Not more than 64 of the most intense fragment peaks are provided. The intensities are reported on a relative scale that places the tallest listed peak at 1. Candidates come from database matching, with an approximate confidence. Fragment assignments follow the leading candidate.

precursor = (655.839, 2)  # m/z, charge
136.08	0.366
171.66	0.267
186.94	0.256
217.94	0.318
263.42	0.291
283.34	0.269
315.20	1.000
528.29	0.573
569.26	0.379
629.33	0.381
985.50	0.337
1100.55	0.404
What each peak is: y4 (528.29) | b5 (569.26) | y5 (629.33) | y8 (985.50) | y9 (1100.55)
Proposed peptides:
1. IPDENLTPQQR	firm
Modifications: none; Formula: C55H91N17O20; Share of listed intensity explained: 43%; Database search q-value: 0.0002; Neutral mass: 1309.663 Da

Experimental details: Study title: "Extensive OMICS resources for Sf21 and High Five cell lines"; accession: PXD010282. Organisms in this study: Spodoptera frugiperda and Trichoplusia ni. Protein cleavage by trypsin. These are deconvoluted peaks, so an ion of higher charge, the precursor included, can appear at its 1+ m/z.